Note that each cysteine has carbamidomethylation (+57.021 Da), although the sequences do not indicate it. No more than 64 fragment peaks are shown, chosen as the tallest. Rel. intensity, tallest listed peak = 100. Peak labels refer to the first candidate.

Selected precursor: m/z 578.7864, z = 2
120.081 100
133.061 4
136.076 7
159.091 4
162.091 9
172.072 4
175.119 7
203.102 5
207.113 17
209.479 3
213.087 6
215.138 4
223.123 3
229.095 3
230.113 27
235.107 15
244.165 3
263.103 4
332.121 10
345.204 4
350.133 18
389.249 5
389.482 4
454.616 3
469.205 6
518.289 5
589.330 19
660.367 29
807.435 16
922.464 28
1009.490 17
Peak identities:
mz,ion
175.119,y(1) +R
389.249,y(3) +TL
518.289,y(4) +E
589.330,y(5) +A
660.367,y(6) +A
807.435,y(7) +F
922.464,y(8) +D
1009.490,y(9) +S
235.107,b(2) +FS
350.133,b(3) +D
332.121,b(3)-H2O
207.113,a(2)
215.138,int. TL
263.103,int. DF
120.081,F immonium
Interpretation: FSDFAAETLR (confident, 99%)
Mods: none; Chemical formula: C52H77N13O17; Calculated mass: 1155.5560 Da; Share of listed intensity explained: 75%; Bonds covered: 8 of 9; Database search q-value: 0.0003; Measured neutral mass: 1155.558 Da; Order not fixed by the main ion series: T8-L9

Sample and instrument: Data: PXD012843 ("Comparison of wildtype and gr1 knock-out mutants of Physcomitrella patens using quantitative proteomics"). This one is from Physcomitrium patens. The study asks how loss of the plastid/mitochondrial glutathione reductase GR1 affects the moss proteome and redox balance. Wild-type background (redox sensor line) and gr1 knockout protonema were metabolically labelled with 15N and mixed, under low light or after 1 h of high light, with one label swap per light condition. Recorded for this sample: material: protonema; treatment: high light; time: 1 h; mixed genotypes: wild type background (plastid roGFP2 sensor line) and gr1 knockout. The protease used was trypsin. Precursors were fragmented using HCD; instrument: Q Exactive.